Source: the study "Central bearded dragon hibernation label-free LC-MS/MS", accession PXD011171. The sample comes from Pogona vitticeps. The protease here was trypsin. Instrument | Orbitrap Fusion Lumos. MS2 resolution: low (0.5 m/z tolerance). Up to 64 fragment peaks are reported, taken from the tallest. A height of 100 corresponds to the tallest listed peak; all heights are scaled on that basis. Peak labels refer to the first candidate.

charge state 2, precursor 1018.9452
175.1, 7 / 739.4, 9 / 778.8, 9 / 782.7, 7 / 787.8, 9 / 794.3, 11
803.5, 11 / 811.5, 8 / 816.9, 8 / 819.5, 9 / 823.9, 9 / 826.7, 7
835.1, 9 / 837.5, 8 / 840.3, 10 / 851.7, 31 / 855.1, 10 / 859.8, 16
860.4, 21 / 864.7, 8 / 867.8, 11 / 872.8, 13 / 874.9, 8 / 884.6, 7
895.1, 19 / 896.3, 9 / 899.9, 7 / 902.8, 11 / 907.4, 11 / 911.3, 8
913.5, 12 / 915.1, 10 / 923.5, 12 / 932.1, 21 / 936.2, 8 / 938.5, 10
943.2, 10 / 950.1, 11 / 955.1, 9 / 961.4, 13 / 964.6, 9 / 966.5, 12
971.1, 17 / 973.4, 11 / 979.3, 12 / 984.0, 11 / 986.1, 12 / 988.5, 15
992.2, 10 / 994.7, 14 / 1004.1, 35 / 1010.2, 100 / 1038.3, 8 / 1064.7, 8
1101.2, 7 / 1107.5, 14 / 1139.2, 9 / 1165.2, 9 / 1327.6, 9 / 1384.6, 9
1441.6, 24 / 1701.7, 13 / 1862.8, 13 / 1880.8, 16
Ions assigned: 923.5 y10; 811.5 y18²⁺; 913.5 b10; 1107.5 y13-NH3; 1327.6 y15-NH3; 1384.6 y16-NH3; 1441.6 y17-NH3; 1701.7 y19-NH3; 966.5 y22-H2O²⁺; 932.1 y21²⁺ or b22²⁺; 1862.8 y21 or b22; 1010.2 parent-H2O²⁺
Shortlist: {"SSGSPYGGGYGSGGGSGGYGGRR": "probable"}
Mods: none
Elemental formula: C83H121N29O32
Calculated monoisotopic mass: 2035.8732 Da
Mass error: +1.3 ppm
Intensity explained: 30%
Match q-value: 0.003